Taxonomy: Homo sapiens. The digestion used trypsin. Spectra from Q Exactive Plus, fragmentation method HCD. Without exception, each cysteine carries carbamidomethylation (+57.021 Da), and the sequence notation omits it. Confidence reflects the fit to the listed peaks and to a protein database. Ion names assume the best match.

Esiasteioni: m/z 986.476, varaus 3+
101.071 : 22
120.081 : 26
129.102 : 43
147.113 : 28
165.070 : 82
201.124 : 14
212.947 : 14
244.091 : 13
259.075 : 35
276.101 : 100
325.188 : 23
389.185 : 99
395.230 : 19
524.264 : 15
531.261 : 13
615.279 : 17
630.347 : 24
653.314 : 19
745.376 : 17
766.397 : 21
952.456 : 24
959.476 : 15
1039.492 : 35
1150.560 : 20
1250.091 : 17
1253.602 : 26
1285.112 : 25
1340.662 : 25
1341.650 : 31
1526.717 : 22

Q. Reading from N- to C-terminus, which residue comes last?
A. Residue: lysine (K).

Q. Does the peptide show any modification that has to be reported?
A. Modified: yes (oxidation on M1).

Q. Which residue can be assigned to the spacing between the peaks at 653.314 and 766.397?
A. The gap amounts to 113.083; the matching residue is leucine or isoleucine (L/I) at residue mass 113.084.

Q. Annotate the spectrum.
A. imm(Q) (101.07); imm(F) (120.08); y1-H2O+ (129.10); y1+ (147.11); int(SL) (201.12); b2-NH3+ (259.08); b2+ (276.10); b3-CH4SO+ (325.19); b3+ (389.19); y3+ (395.23); y4+ (524.26); b5+ (531.26); y5+ (653.31); y6+ (766.40); y8+ (952.46); y9+ (1039.49); y11+ (1253.60); y23++ (1285.11); y12+ (1340.66); y24++ (1341.65); y13+ (1526.72)

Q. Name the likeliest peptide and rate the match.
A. M[+15.9949]QLAAESLQEADKWSTLSADIEETFK, probability 99%

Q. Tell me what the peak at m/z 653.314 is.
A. Ion: y5+. m/z: 653.314. Corresponds to the last 5 residues (EETFK), charge 1+.

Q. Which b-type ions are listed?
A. b2, b3 and b5.

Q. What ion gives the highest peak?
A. Ion: b2+. m/z: 276.101. Corresponds to the first 2 residues (MQ), charge 1+.